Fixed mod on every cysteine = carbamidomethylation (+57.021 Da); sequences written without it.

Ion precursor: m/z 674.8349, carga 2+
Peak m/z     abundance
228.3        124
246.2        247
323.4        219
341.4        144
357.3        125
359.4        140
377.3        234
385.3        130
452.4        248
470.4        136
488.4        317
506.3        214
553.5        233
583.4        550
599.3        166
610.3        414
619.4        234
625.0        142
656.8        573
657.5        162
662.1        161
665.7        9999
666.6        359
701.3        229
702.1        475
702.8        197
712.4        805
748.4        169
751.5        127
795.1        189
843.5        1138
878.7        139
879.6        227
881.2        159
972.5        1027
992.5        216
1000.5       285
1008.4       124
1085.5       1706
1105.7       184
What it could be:
1) EK(+6)LEMEMEAAR(+6) (prob. 99%)
PTMs: a heavy SILAC label on K2 and a heavy SILAC label on R11 | Formula: C42[13C]12H93N15O20S2 | Calculated mass: 1347.6565 Da | Error: -1.0 ppm | Bond coverage: 8 of 10 | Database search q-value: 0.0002 | Taxon: Mus musculus | Observed mass: 1347.655 Da | Stretches of unproven order: A9-R11
Interpreted peaks:
b2-H2O: 246.2
y3: 323.4
b3: 377.3
y4: 452.4
b4-H2O: 488.4
b4: 506.3
y5: 583.4
y10++: 610.3
b5-H2O: 619.4
precursor-H2O++: 665.7
y6: 712.4
y7: 843.5
b7-H2O: 879.6
y8: 972.5
y9: 1085.5

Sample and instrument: The sample originates from Mus musculus. Recorded for this sample: strain: TtT/GF; material: cultured cells; silac mix: vehicle (light) and SB431542 TGFβ receptor I inhibitor (heavy); fraction: fraction 4. Protein cleavage by trypsin. Data were collected on LTQ Orbitrap. The fragment scans are low resolution (about ±0.5 m/z).